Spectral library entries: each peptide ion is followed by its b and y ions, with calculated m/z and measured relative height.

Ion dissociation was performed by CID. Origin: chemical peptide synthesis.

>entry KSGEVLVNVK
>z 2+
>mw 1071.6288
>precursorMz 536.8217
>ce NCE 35
[944.541,100] (y9)
[926.531,25] (b9)
[857.509,37] (y8)
[827.462,20] (b8)
[800.488,4] (y7)
[713.419,15] (b7)
[671.445,21] (y6)
[614.351,10] (b6)
[572.377,16] (y5)
[501.267,10] (b5)
[472.774,4] (y9^2+)
[463.769,5] (b9^2+)
[459.293,11] (y4)
[429.258,2] (y8^2+)
[414.235,3] (b8^2+)
[402.198,4] (b4)
[400.747,2] (y7^2+)
[360.224,12] (y3)
[357.213,2] (b7^2+)
[246.181,4] (y2)
[216.134,3] (b2)
$$$$

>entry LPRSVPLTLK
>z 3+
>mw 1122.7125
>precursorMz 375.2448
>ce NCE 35
[571.381,42] (y5)
[553.346,43] (b5)
[505.821,49] (y9^2+)
[474.329,8] (y4)
[457.295,2] (y8^2+)
[454.277,2] (b4)
[432.769,2] (b8^2+)
[382.245,1] (b7^2+)
[367.245,3] (b3)
[361.245,10] (y3)
[325.703,11] (b6^2+)
[286.194,100] (y5^2+)
[277.176,26] (b5^2+)
[260.197,1] (y2)
[227.642,1] (b4^2+)
[211.144,2] (b2)
[147.113,2] (y1)
$$$$

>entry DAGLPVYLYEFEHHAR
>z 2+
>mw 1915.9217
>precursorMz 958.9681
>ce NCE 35
[1742.817,2] (b15)
[1671.780,2] (b14)
[1560.759,23] (y12)
[1534.721,3] (b13)
[1463.707,2] (y11)
[1397.662,2] (b12)
[1364.638,14] (y10)
[1268.620,1] (b11)
[1201.575,14] (y9)
[1121.551,2] (b10)
[1088.491,25] (y8)
[992.509,1] (b9)
[925.427,13] (y7)
[901.455,28] (y15^2+)
[865.936,11] (y14^2+)
[837.425,4] (y13^2+)
[829.445,4] (b8)
[796.385,12] (y6)
[780.883,100] (y12^2+)
[732.357,1] (y11^2+)
[716.361,4] (b7)
[682.823,3] (y10^2+)
[649.316,7] (y5)
[601.291,2] (y9^2+)
[553.298,2] (b6)
[520.274,11] (y4)
[383.215,6] (y3)
[357.177,2] (b4)
$$$$

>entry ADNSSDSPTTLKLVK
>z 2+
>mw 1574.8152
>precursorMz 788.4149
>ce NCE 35
[1429.717,20] (b14)
[1330.649,11] (b13)
[1275.715,8] (y12)
[1217.564,3] (b12)
[1188.683,26] (y11)
[1101.651,30] (y10)
[1089.469,7] (b11)
[986.624,76] (y9)
[976.385,2] (b10)
[899.592,58] (y8)
[875.338,1] (b9)
[802.540,3] (y7)
[752.896,9] (y14^2+)
[715.362,5] (b14^2+)
[701.492,10] (y6)
[695.383,100] (y13^2+)
[677.237,8] (b7)
[665.828,5] (b13^2+)
[638.361,10] (y12^2+)
[600.444,8] (y5)
[594.845,8] (y11^2+)
[590.205,16] (b6)
[551.329,1] (y10^2+)
[493.816,7] (y9^2+)
[487.360,14] (y4)
[475.178,2] (b5)
[388.146,7] (b4)
[359.265,11] (y3)
[301.114,2] (b3)
[246.181,3] (y2)
$$$$

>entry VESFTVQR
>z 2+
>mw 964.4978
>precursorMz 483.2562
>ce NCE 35
[866.437,4] (y7)
[791.393,2] (b7)
[737.394,100] (y6)
[663.335,3] (b6)
[650.362,12] (y5)
[564.266,2] (b5)
[503.294,17] (y4)
[463.219,3] (b4)
[433.722,3] (y7^2+)
[402.246,9] (y3)
[369.201,2] (y6^2+)
[316.150,7] (b3)
[303.178,8] (y2)
[229.118,44] (b2)
[175.119,4] (y1)
$$$$

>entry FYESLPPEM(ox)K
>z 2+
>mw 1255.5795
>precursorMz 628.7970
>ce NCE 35
[1110.481,3] (b9)
[1109.518,2] (y9)
[963.446,1] (b8)
[946.455,15] (y8)
[817.412,12] (y7)
[737.350,2] (b6)
[730.380,5] (y6)
[640.298,12] (b5)
[617.296,100] (y5)
[527.214,4] (b4)
[520.244,6] (y4)
[473.731,3] (y8^2+)
[440.182,8] (b3)
[311.139,8] (b2)
[309.152,1] (y5^2+)
[294.148,2] (y2)
$$$$

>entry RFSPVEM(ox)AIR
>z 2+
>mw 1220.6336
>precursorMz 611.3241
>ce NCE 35
[1065.540,30] (y9)
[1047.529,49] (b9)
[934.445,28] (b8)
[918.471,11] (y8)
[863.408,9] (b7)
[831.439,13] (y7)
[716.373,100] (b6)
[587.330,17] (b5)
[506.276,53] (y4)
[488.262,4] (b4)
[467.726,15] (b8^2+)
[432.208,9] (b7^2+)
[416.223,4] (y7^2+)
[391.209,15] (b3)
[359.240,6] (y3)
[304.177,9] (b2)
[175.119,11] (y1)
$$$$

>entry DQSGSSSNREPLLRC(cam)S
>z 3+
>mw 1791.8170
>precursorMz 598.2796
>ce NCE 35
[1048.429,1] (b10)
[844.394,2] (b15^2+)
[775.373,100] (y14^2+)
[764.379,1] (b14^2+)
[745.403,8] (y6)
[731.857,38] (y13^2+)
[703.346,7] (y12^2+)
[659.830,8] (y11^2+)
[616.314,3] (y10^2+)
[573.245,3] (b11^2+)
[562.210,4] (b6)
[535.266,3] (y4)
[524.718,6] (b10^2+)
[515.777,6] (y8^2+)
[475.178,2] (b5)
[460.197,1] (b9^2+)
[422.182,1] (y3)
[373.205,5] (y6^2+)
[331.125,2] (b3)
[244.093,9] (b2)
$$$$